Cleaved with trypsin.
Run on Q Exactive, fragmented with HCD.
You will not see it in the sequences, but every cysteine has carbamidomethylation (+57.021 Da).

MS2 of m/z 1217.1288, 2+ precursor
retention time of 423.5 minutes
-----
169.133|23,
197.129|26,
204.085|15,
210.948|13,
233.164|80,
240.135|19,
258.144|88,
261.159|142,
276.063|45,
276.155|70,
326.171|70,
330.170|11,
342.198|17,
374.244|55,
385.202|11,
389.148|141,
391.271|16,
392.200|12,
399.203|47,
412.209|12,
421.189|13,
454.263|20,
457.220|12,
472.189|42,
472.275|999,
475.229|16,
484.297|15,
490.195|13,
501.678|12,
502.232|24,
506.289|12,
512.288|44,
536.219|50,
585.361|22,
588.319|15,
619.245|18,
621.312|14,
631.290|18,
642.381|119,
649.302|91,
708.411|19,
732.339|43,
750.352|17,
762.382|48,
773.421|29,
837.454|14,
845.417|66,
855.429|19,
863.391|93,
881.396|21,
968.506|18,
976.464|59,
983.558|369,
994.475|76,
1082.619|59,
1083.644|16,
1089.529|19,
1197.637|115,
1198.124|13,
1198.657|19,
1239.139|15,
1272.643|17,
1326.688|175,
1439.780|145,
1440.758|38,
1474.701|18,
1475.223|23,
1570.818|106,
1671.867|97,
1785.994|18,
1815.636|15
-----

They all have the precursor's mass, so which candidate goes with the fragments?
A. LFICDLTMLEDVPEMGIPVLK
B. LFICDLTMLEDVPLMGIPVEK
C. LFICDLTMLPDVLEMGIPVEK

Candidate B. b and y ions matched in the spectrum: 12 for A, 17 for B and 14 for C.

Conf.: 99%
Peak annotations: 169.133 = int. VP-28, 197.129 = int. VP, 233.164 = a2, 258.144 = y2-18, 261.159 = b2, 276.063 = int. CD, 276.155 = y2, 326.171 = int. PVE, 374.244 = b3, 389.148 = int. ICD, 399.203 = int. PLMG, 421.189 = int. FIC, 454.263 = y4-18, 472.275 = y4, 490.195 = int. CDLT, 502.232 = int. ICDL, 512.288 = int. PLMGI, 536.219 = int. FICD, 585.361 = y5, 631.290 = b5-18, 642.381 = y6, 649.302 = b5, 762.382 = b6, 773.421 = y7, 845.417 = b7-18, 976.464 = b8-18, 983.558 = y9, 994.475 = b8, 1082.619 = y10, 1197.637 = y11, 1326.688 = y12, 1439.780 = y13, 1570.818 = y14, 1671.867 = y15